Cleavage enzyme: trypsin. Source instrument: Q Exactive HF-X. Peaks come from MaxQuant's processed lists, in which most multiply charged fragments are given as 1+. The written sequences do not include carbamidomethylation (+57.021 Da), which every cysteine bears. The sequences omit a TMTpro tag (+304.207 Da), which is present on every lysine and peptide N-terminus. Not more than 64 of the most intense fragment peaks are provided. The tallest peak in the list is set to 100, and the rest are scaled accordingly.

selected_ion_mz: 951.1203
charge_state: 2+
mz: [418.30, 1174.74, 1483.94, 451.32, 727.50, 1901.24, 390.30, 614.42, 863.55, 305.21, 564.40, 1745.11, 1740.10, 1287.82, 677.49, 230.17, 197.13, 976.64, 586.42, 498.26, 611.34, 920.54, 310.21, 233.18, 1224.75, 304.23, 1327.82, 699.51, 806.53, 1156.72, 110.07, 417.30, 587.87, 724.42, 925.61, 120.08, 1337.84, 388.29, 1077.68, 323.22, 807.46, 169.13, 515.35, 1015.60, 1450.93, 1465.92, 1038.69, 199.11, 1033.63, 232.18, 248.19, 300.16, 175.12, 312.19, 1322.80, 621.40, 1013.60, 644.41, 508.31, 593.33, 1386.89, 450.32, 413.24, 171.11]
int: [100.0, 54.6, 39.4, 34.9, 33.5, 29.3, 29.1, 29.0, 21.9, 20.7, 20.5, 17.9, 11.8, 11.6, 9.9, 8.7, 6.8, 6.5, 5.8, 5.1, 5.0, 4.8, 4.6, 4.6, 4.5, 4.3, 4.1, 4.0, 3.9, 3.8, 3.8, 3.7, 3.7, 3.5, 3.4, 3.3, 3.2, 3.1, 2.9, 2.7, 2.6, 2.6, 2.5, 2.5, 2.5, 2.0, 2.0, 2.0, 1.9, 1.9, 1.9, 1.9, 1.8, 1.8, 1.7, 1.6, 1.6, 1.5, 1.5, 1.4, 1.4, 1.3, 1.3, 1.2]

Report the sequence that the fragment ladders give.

Precursor at m/z 951.1203 and 2+, hence neutral mass 1900.226 Da.

The y-ion series, read from the C-terminus, with a start of 19.018 (water plus a proton):
y1 451.32: +432.30 = K(+304.21)
y2 564.40: +113.08 = L/I
y3 677.49: +113.09 = L/I
y4 806.53: +129.04 = E
y5 863.55: +57.02 = G
y6 976.64: +113.09 = L/I
y7 1077.68: +101.04 = T
y8 1174.74: +97.06 = P
y9 1287.82: +113.08 = L/I
y10 1386.89: +99.07 = V
y11 1483.94: +97.05 = P
The last y ion falls 417.29 short of MH+, which corresponds to L/I with the terminal +304.21

b ions: N-terminus first, starting mass one proton (1.007):
b1 418.30: +417.29 = L/I with the terminal +304.21
b2 515.35: +97.05 = P
b3 614.42: +99.07 = V
b4 727.50: +113.08 = L/I
b6 925.61: +198.11 = possibly P + T (order not shown)
b7 1038.69: +113.08 = L/I
b ion 1224.75: +186.06 = possibly W, or A + D, or E + G (order not shown)
b ion 1337.84: +113.09 = L/I
b ion 1450.93: +113.09 = L/I
Delta (MH+ - H2O - last b): 432.29 = K(+304.21)

Matched to LPVLPTIGEIIK, 1900.226 Da calc. The mass differences alone cannot distinguish L from I.

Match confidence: 99%
Assignments: 418.30: b1, 1174.74: y8, 1483.94: y11, 451.32: y1, 727.50: b4, 1901.24: precursor, 390.30: a1, 614.42: b3, 863.55: y5, 305.21: cleaved tag, 564.40: y2, 1287.82: y9, 677.49: y3, 197.13: internal-PV, 976.64: y6, 586.42: a3, 498.26: internal-PTIGE, 611.34: internal-PTIGEI, 310.21: internal-PVL, 1224.75: b9, 699.51: a4, 806.53: y4, 1156.72: y8-H2O, 587.87: y8^2, 925.61: b6, 1337.84: b10, 1077.68: y7, 169.13: internal-PV-CO, 515.35: b2, 1450.93: b11, 1465.92: y11-H2O, 1038.69: b7, 199.11: internal-PT, 300.16: internal-IGE, 312.19: internal-LPT, 621.40: internal-PVLPTI, 644.41: y9^2, 508.31: internal-PVLPT, 1386.89: y10, 413.24: internal-IGEI, 171.11: internal-IG